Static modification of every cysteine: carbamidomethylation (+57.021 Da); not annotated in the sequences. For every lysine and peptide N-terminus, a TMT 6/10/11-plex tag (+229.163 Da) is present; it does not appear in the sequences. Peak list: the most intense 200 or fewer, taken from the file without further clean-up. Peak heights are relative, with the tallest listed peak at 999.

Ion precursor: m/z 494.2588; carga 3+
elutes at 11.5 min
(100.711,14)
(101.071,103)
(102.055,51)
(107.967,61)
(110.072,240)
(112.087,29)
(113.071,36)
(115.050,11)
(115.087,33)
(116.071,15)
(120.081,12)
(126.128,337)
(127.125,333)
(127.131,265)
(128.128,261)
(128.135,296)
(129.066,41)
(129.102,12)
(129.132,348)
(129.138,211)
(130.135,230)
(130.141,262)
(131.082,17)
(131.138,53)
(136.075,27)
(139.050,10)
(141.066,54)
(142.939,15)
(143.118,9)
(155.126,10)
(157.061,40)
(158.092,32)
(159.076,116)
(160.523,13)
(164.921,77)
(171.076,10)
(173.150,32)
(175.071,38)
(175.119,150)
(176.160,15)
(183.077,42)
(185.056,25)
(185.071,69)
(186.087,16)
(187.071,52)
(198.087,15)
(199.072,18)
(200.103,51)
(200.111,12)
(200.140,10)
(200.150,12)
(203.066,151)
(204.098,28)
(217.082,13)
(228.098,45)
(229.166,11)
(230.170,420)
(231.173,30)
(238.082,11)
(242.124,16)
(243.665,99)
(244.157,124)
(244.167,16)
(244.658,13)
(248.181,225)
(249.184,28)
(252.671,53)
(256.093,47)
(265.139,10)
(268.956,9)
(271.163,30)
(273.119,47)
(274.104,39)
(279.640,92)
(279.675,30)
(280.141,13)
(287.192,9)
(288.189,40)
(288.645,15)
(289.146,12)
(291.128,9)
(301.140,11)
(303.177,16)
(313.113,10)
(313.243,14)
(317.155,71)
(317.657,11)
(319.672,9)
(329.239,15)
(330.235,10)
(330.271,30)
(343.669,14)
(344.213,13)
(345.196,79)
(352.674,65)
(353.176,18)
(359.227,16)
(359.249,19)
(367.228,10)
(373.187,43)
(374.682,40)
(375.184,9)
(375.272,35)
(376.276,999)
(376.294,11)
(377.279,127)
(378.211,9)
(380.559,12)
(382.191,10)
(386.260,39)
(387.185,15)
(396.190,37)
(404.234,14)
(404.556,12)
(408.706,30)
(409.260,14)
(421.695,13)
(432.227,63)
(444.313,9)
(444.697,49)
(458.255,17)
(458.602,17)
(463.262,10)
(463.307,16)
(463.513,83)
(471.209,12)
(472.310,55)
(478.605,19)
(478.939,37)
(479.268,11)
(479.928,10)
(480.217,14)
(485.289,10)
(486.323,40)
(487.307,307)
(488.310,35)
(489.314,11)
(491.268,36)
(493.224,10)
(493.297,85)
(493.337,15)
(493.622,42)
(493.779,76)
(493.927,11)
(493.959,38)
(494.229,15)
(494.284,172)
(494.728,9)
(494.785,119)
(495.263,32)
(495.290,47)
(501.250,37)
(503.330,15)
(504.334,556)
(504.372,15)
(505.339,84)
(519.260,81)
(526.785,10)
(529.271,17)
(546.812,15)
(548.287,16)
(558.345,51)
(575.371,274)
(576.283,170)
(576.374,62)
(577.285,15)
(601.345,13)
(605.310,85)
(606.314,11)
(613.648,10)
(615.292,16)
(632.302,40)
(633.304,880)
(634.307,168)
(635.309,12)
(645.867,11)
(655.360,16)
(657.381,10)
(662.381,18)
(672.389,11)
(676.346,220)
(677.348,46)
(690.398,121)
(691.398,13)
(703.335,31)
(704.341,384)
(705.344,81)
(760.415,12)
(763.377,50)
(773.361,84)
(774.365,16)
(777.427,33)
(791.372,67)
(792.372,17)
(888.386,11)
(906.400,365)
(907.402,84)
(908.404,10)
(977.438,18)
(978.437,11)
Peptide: DSSGGASDAQK - 0.99
Elemental formula: C54[13C]8H103N15[15N]2O24
Explained intensity: 73%
Backbone bonds with an ion: 10 of 10
Observed mass: 1479.755 Da
Specificity: one end was not made by the enzyme
Residues whose order the peaks leave open: none
Assigned peaks:
- immonium Q, 101.071
- int(GG), 115.050
- tag reporter, 126.128
- tag reporter, 127.125
- tag reporter, 127.131
- tag reporter, 128.128
- tag reporter, 128.135
- int(GA), 129.066
- tag reporter, 129.132
- tag reporter, 129.138
- tag reporter, 130.135
- tag reporter, 130.141
- int(AS-CO), 131.082
- tag reporter, 131.138
- int(AS-H2O), 141.066
- int(SS-H2O), 157.061
- int(AS), 159.076
- int(SS), 175.071
- int(SD-H2O), 185.056
- int(GGA), 186.087
- int(DA), 187.071
- int(AQ), 200.103
- int(SD), 203.066
- cleaved tag, 230.170
- cleaved tag isotope, 231.173
- y2-NH3²⁺, 244.157
- y2-NH3²⁺ isotope, 244.658
- y2²⁺, 252.671
- int(ASD-H2O), 256.093
- int(SGGA), 273.119
- int(ASD), 274.104
- y3-NH3²⁺, 279.675
- y3²⁺, 288.189
- b1, 345.196
- y1-NH3, 359.249
- y1, 376.276
- y1 isotope, 377.279
- a2, 404.234
- b2, 432.227
- y2-H2O, 486.323
- y2-NH3, 487.307
- y2-NH3 isotope, 488.310
- y2-NH3 2nd isotope, 489.314
- a3, 491.268
- b3-H2O, 501.250
- y2, 504.334
- y2 isotope, 505.339
- b3, 519.260
- a4, 548.287
- y3-NH3, 558.345
- y3, 575.371
- b4, 576.283
- y3 isotope, 576.374
- b4 isotope, 577.285
- a5, 605.310
- a5 isotope, 606.314
- b5-H2O, 615.292
- b5, 633.304
- b5 isotope, 634.307
- b5 2nd isotope, 635.309
- y4-H2O, 672.389
- a6, 676.346
- a6 isotope, 677.348
- y4, 690.398
- y4 isotope, 691.398
- b6, 704.341
- b6 isotope, 705.344
- a7, 763.377
- b7-H2O, 773.361
- b7-H2O isotope, 774.365
- y5, 777.427
- b7, 791.372
- b7 isotope, 792.372
- b8-H2O, 888.386
- b8, 906.400
- b8 isotope, 907.402
- b8 2nd isotope, 908.404
- b9, 977.438
- b9 isotope, 978.437

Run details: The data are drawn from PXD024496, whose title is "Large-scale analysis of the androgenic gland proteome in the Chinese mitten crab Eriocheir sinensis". Material from Eriocheir sinensis was analysed. Protease used: trypsin. The mass spectrometer used was Q Exactive HF, with HCD as the fragmentation method.